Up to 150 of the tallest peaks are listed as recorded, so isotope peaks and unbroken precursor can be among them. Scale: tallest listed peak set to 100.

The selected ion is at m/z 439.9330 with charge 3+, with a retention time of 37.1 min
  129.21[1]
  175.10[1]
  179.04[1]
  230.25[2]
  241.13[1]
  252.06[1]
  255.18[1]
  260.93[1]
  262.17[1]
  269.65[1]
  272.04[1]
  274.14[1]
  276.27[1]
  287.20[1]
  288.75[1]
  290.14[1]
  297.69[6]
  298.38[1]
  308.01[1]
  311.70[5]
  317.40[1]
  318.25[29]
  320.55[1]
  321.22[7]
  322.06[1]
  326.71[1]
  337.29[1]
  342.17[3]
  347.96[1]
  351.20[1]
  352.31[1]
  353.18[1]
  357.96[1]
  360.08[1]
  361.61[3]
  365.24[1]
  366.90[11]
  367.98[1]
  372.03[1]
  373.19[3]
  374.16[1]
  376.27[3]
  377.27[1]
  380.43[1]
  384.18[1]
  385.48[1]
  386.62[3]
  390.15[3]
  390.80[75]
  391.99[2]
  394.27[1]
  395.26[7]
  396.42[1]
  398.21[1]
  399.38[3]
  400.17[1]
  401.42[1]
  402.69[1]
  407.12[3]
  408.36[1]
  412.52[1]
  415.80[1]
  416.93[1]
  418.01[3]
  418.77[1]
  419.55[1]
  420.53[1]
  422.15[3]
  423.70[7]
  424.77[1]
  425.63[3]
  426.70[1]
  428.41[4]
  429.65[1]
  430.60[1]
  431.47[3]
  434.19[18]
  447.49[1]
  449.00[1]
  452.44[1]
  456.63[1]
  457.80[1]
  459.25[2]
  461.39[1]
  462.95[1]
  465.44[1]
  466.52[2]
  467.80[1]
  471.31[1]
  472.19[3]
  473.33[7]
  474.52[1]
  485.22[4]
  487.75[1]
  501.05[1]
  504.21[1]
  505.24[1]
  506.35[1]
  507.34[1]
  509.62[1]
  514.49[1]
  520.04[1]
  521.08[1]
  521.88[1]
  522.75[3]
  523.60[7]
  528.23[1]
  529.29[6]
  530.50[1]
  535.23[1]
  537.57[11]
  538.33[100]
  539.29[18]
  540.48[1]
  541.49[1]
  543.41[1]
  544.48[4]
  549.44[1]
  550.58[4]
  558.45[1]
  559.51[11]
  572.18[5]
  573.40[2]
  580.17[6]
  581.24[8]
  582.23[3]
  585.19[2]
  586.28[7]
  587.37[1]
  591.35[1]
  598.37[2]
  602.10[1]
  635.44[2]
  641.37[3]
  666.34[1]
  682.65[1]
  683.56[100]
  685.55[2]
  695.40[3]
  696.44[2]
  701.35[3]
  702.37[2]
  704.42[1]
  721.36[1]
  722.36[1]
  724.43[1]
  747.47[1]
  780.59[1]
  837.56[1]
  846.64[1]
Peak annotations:
y3	373.19
y4	472.19
y5	529.29
y6	586.28
y7	683.56
y7^2	342.17
y8^2	390.80
b4	538.33
b5^2	318.25
b6^2	366.90
b7^2	395.26
b9^2	473.33
precursor-H2O^3	434.19
y3 iso1	374.16
b4 iso1	539.29
y6 iso1	587.37
Shortlist:
* [+229.1629]-GPPGPPGGVVVR, probability 99%
PTMs: a TMT 6/10/11-plex tag on the N-terminus
Calculated monoisotopic mass: 1316.7768 Da
Precursor mass error: +0.3 ppm
Backbone bonds with an ion: 6 of 11
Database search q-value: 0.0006
Stretches of unproven order: G1-G4, V10-R12

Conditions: Species listed for the study: Homo sapiens and Mus musculus. The sample: material: hippocampus; tmt channels: Ubqln2 knockout and wild type littermates mixed; method: TMT10-plex SPS-MS3, Orbitrap Fusion; fraction: 2. Cleaved with trypsin. Fragmentation was carried out by CID. Expect fragment mass errors of up to 0.5 m/z.